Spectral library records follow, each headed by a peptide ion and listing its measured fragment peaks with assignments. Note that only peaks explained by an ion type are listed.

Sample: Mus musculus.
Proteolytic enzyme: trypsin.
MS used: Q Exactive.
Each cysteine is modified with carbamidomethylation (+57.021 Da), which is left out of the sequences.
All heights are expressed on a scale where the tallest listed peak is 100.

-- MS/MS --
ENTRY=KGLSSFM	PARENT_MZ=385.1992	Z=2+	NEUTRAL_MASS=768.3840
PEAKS
104.053 | 37 "Imm-M"
120.081 | 100 "Imm-F"
143.118 | 4 "internal-GL-CO"
150.058 | 53 "y_1"
169.097 | 2 "b_2-NH3"
171.113 | 8 "internal-GL"
186.122 | 2 "b_2"
201.123 | 2 "internal-LS"
240.134 | 3 "internal-GLS-H2O"
258.144 | 2 "internal-GLS"
271.213 | 2 "a_3"
281.197 | 4 "b_3-H2O"
297.126 | 2 "y_2"
299.207 | 4 "b_3"
368.229 | 6 "b_4-H2O"
445.277 | 2 "a_5"
455.261 | 6 "b_5-H2O"
473.271 | 7 "b_5"
592.344 | 5 "a_6"
602.329 | 2 "b_6-H2O"
620.339 | 4 "b_6"
Assignment confidence: 0.90

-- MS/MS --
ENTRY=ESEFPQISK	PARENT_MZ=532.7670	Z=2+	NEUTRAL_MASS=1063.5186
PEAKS
101.071 | 6 "Imm-Q"
102.055 | 45 "a_1"
120.081 | 100 "Imm-F"
129.102 | 9 "y_1-H2O"
130.086 | 6 "y_1-NH3"
147.113 | 10 "y_1"
189.087 | 11 "a_2"
198.123 | 8 "internal-PQ-CO"
199.071 | 25 "b_2-H2O"
216.134 | 4 "y_2-H2O"
217.082 | 7 "b_2"
226.118 | 56 "internal-PQ"
234.145 | 20 "y_2"
249.123 | 4 "internal-EF-CO"
277.118 | 3 "internal-EF"
286.674 | 5 "y_5++"
328.114 | 12 "b_3-H2O"
339.202 | 17 "internal-PQI"
347.229 | 17 "y_3"
373.187 | 4 "internal-FPQ"
426.235 | 5 "internal-PQIS"
458.257 | 5 "y_4-NH3"
475.289 | 4 "y_4"
572.340 | 49 "y_5"
719.410 | 9 "y_6"
Assignment confidence: 0.99